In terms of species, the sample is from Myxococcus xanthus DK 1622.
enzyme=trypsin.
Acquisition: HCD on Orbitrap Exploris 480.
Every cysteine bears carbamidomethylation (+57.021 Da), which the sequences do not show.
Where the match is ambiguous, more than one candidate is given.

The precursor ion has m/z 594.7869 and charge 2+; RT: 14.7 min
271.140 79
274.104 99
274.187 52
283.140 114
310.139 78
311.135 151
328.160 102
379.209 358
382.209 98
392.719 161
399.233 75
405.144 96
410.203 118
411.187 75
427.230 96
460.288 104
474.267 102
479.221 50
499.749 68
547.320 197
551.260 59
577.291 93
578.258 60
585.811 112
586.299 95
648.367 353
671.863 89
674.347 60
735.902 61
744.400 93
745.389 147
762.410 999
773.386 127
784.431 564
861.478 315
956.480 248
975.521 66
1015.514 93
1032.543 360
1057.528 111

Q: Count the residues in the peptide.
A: 11 residues.

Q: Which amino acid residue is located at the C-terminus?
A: Arginine (R).

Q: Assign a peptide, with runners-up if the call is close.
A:
- MTGDPNVAEVR - confident, 99%

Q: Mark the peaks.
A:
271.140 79 ?
274.104 99 internal-TGD
274.187 52 y2
283.140 114 ?
310.139 78 ?
311.135 151 ?
328.160 102 ?
379.209 358 ?
382.209 98 internal-PNVA
392.719 161 y7 2+
399.233 75 ?
405.144 96 b4
410.203 118 ?
411.187 75 ?
427.230 96 ?
460.288 104 ?
474.267 102 y4
479.221 50 ?
499.749 68 ?
547.320 197 ?
551.260 59 ?
577.291 93 ?
578.258 60 ?
585.811 112 ?
586.299 95 ?
648.367 353 ?
671.863 89 ?
674.347 60 ?
735.902 61 ?
744.400 93 ?
745.389 147 ?
762.410 999 ?
773.386 127 ?
784.431 564 y7
861.478 315 ?
956.480 248 y9
975.521 66 ?
1015.514 93 ?
1032.543 360 ?
1057.528 111 y10